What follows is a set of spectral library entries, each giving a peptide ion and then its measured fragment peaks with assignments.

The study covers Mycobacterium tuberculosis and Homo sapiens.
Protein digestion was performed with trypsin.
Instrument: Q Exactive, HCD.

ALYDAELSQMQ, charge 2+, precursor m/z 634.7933
147.076:100 <y1>;
130.050:64 <y1-NH3>;
136.075:58 <Y immonium>;
279.133:55;
278.116:51 <y2>;
157.133:39 <a2>;
120.081:38;
216.097:24;
104.053:22 <M immonium>;
185.128:22 <b2>;
129.102:21;
101.071:21 <Q immonium>;
215.138:16;
316.113:15 <int DAE>;
187.144:15;
234.123:14;
201.086:13;
175.119:12;
243.132:12;
279.098:12;
663.297:11 <b6>;
742.446:11;
350.134:11 <int YDA>;
262.118:10;
201.123:10;
463.219:9 <b4>;
458.231:9;
147.112:9;
500.234:9;
387.151:9;
429.197:8 <int DAEL>;
545.267:8;
329.181:8 <int LSQ>;
479.175:8 <int YDAE>;
388.163:8 <y3-H2O>;
314.172:8 <int AEL>;
157.097:7;
187.071:7;
745.381:7;
672.404:7;
133.043:7;
392.182:7 <int LYD>;
261.089:7 <y2-NH3>;
185.164:7;
347.137:7 <int SQM>;
258.109:6;
159.091:6;
311.170:6 <int LSQ-H2O>;
173.128:6;
183.112:6;
260.105:6 <y2-H2O>;
333.191:6;
126.055:6;
197.128:6;
102.055:6 <E immonium>;
439.162:6;
198.087:6;
592.258:5;
129.066:5 <y1-H2O>;
228.134:5;
130.064:5;
272.124:5;
217.098:5;
175.086:5;
130.086:5;
534.254:5 <b5>;
167.081:4;
371.192:4;
319.139:4;
547.231:4;
171.112:4;
249.159:4;
155.081:4;
658.354:4;
1054.559:4;
421.168:4;
776.381:4 <b7>;
213.159:4;
159.076:4;
230.113:4;
243.079:4;
339.165:4;
297.155:4;
818.405:4;
382.207:4;
506.261:4 <a5>;
127.087:4;
396.223:4;
269.124:4;
143.118:4;
211.143:4;
226.118:3;
245.092:3;
645.286:3 <b6-H2O>;
618.267:3;
177.102:3;
199.180:3;
315.167:3;
1053.562:3;
383.191:3
Match confidence: very high, 99%